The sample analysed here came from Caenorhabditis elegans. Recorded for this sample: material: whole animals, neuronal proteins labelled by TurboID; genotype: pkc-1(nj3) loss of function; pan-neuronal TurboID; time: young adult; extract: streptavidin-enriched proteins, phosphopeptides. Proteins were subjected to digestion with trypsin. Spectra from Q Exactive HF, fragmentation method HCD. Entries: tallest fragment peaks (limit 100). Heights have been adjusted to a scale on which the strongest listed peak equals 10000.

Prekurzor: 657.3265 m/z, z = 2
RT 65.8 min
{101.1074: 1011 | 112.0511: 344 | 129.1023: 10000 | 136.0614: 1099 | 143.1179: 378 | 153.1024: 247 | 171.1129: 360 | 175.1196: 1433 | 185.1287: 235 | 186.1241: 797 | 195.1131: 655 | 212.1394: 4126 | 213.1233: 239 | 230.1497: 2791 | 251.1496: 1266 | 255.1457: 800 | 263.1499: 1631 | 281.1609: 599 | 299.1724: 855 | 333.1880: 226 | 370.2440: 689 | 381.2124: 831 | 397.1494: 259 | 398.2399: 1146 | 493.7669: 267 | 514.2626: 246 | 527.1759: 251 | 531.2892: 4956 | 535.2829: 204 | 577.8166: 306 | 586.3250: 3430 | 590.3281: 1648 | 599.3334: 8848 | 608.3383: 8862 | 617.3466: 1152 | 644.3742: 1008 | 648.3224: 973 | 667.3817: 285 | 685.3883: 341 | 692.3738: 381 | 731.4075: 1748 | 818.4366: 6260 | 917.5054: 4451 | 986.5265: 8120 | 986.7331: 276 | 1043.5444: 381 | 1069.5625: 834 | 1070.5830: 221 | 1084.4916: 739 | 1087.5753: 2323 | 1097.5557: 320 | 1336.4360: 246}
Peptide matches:
1. KTS(+79.97)VSSLPTSAR 99%
Elemental formula: C51H93N16O22P | Calculated mass: 1312.6388 Da | Precursor error: -0.3 ppm | Intensity explained: 58% | Bonds covered: 8 of 11 | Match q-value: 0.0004 | From protein: Protein unc-33 (unc-33, Q01630) | Position in protein: 86-97 | Organism: Caenorhabditis elegans | Measured neutral mass: 1312.638 Da
Annotation:
a1 101.1074
y1 175.1196
b2-H2O 212.1394
b2-NH3 213.1233
b2 230.1497
b3-H3PO4 299.1724
y3 333.1880
b3 397.1494
b4-H3PO4 398.2399
y10-H3PO4++ 493.7669
y5-NH3 514.2626
y5 531.2892
precursor-H3PO4++ 608.3383
y6 644.3742
precursor-H2O++ 648.3224
b7-H3PO4 685.3883
y7 731.4075
y8 818.4366
y9 917.5054
y10-H3PO4 986.5265
y10 1084.4916
y11-H3PO4 1087.5753